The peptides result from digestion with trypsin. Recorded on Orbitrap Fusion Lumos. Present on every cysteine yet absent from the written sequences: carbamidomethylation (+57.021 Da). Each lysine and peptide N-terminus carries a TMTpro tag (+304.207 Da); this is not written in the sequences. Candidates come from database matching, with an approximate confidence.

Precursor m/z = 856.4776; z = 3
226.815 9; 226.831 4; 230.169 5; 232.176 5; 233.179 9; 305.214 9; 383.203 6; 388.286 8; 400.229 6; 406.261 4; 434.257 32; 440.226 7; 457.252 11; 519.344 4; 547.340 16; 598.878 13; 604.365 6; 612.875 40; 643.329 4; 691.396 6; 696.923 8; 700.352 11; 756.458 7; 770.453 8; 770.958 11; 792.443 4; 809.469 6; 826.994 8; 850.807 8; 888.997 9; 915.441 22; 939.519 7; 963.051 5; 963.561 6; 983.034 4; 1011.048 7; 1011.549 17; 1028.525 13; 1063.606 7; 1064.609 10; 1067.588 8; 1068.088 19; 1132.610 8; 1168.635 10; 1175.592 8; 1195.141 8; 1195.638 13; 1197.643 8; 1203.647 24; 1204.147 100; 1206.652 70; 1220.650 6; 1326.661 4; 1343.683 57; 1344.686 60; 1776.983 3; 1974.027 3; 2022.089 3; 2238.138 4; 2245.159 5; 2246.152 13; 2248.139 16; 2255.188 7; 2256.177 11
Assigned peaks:
1344.69 → y12 isotope
1343.68 → y12
612.88 → b6++
434.26 → b1
915.44 → y8
1068.09 → y17++ isotope
1011.55 → y16++ isotope
547.34 → b2
1028.53 → y9
457.25 → y4
700.35 → y6
770.96 → b9++ isotope
305.21 → intact tag
696.92 → b8++
770.45 → b9++
850.81 → p-NH3+++
1175.59 → y10
1067.59 → y17++
826.99 → b10++
1011.05 → y16++
440.23 → y4-NH3
963.56 → b13++ isotope
691.40 → b4
383.20 → y3-NH3
604.37 → b3
400.23 → y3
963.05 → b13++
792.44 → b5
643.33 → y5
406.26 → a1
519.34 → a2
1326.66 → y12-NH3
Candidate: EIGSTKPAFISQGWGPQR
Estimated confidence: confident, 99%
Modified residues: only the fixed ones
Monoisotopic mass: 2566.4153 Da
Mass error: -1.7 ppm
Share of listed intensity explained: 51%
Bonds covered: 13 of 17
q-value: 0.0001
Precursor neutral mass: 2566.411 Da
Order not fixed by the main ion series: P7-A8, S11-Q12, P16-R18